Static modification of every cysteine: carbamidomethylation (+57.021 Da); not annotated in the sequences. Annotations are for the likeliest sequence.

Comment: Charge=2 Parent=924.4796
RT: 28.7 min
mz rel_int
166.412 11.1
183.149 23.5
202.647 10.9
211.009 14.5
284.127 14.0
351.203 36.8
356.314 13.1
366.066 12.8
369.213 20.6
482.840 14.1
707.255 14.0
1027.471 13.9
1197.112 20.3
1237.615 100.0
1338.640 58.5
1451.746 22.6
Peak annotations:
- b3, 284.127
- y10, 1027.471
- y12, 1237.615
- y13, 1338.640
- y14, 1451.746
Top hit: EGPIITPLEGEQAGTAHK
Match probability: 90%
Could also be: none
Mods: none
Error: +1.2 ppm
Share of listed intensity explained: 52%
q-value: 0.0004

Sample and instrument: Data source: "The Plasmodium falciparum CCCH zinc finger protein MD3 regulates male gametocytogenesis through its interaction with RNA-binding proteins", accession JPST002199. Recorded for this sample: organism: Plasmodium falciparum. The digestion used trypsin. Precursors were fragmented using HCD.